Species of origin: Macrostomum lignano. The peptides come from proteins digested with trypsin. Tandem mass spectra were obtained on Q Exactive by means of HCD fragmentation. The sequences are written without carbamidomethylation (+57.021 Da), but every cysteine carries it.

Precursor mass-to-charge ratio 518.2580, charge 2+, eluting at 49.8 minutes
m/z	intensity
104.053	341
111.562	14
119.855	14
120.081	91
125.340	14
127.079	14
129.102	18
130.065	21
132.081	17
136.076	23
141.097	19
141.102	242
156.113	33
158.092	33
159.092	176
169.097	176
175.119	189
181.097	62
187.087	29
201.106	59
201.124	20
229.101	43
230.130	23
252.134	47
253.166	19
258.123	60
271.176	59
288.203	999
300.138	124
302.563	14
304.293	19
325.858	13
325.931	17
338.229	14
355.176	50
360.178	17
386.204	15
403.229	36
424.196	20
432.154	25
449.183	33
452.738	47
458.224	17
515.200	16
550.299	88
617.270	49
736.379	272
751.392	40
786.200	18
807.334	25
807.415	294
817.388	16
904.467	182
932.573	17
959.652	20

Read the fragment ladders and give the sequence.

Precursor: m/z 518.2580; charge: 2+; neutral mass: 1034.501 Da.

In the y series, reading runs from the C-terminus and begins at water plus a proton (19.018):
y1 175.119: +156.101 = R
y2 288.203: +113.084 = L/I
y3 403.229: +115.026 = D
y4 550.299: +147.070 = F
y5 736.379: +186.080 = W
y6 807.415: +71.036 = A
y7 904.467: +97.052 = P
From: last y ion; to: whole peptide (MH+); difference: 131.04 = M

b series read N-terminus first; origin at a proton (1.007):
b2 229.101: +228.094 = a gap consistent with D + L/I, or E + V, or M + P, or N + N
b3 300.138: +71.037 = A

We match the spectrum to MPAWFDIR, calculated mass 1034.501 Da. These steps cannot tell L from I.

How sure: 0.99
Fragment ions: immonium M = 104.05, immonium F = 120.08, int PA-28 = 141.10, y1-17 = 158.09, immonium W = 159.09, int PA = 169.10, y1 = 175.12, a2 = 201.11, b2 = 229.10, int AW-28 = 230.13, int AW = 258.12, y2-17 = 271.18, y2 = 288.20, b3 = 300.14, int PAW = 355.18, y5-17^2+ = 360.18, y3-17 = 386.20, y3 = 403.23, int WFD = 449.18, y7^2+ = 452.74, y4 = 550.30, int PAWFD = 617.27, y5 = 736.38, y6 = 807.42, y7 = 904.47